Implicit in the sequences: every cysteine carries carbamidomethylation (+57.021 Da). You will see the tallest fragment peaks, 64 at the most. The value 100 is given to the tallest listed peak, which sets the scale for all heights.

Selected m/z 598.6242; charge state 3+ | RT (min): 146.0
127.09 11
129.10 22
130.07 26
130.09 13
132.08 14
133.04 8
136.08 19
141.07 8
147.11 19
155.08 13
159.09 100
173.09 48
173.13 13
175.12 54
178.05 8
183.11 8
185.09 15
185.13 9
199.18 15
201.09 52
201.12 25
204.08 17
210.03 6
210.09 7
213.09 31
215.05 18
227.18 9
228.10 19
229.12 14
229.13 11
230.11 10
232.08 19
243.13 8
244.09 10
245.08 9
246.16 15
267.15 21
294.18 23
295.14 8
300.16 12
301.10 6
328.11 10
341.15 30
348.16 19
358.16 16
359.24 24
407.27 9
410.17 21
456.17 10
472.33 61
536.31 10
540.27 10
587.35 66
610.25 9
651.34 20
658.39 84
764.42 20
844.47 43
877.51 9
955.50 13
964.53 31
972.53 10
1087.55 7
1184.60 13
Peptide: AEFFN(+0.98)PDQWADLLAR, 98%
Formula: C83H116N20O25; Error: +4.9 ppm; Share of listed intensity explained: 68%; Cleavages seen: 12 of 14; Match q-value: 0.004; Stretches of unproven order: A1-E2, F4-N5
Labelled peaks:
127.09 11 ?
129.10 22 ?
130.07 26 ?
130.09 13 ?
132.08 14 ?
133.04 8 ?
136.08 19 ?
141.07 8 ?
147.11 19 ?
155.08 13 ?
159.09 100 imm(W)
173.09 48 a2
173.13 13 ?
175.12 54 y1
178.05 8 ?
183.11 8 ?
185.09 15 int(N(+0.98)P-CO)
185.13 9 int(LA)
199.18 15 int(LL-CO)
201.09 52 b2
201.12 25 int(DL-CO)
204.08 17 ?
210.03 6 ?
210.09 7 ?
213.09 31 int(N(+0.98)P)
215.05 18 ?
227.18 9 int(LL)
228.10 19 ?
229.12 14 int(DL)
229.13 11 y2-NH3
230.11 10 ?
232.08 19 ?
243.13 8 ?
244.09 10 int(DQ)
245.08 9 ?
246.16 15 y2
267.15 21 int(FF-CO)
294.18 23 y5++
295.14 8 int(FF)
300.16 12 int(ADL)
301.10 6 ?
328.11 10 int(N(+0.98)PD)
341.15 30 int(PDQ)
348.16 19 b3
358.16 16 ?
359.24 24 y3
407.27 9 ?
410.17 21 int(FFN(+0.98))
456.17 10 int(N(+0.98)PDQ)
472.33 61 y4
536.31 10 ?
540.27 10 ?
587.35 66 y5
610.25 9 b5
651.34 20 ?
658.39 84 y6
764.42 20 ?
844.47 43 y7
877.51 9 ?
955.50 13 y8-NH3
964.53 31 ?
972.53 10 y8
1087.55 7 y9
1184.60 13 y10

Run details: Peptides were produced with trypsin as the protease. Fragmentation: HCD; instrument: Q Exactive.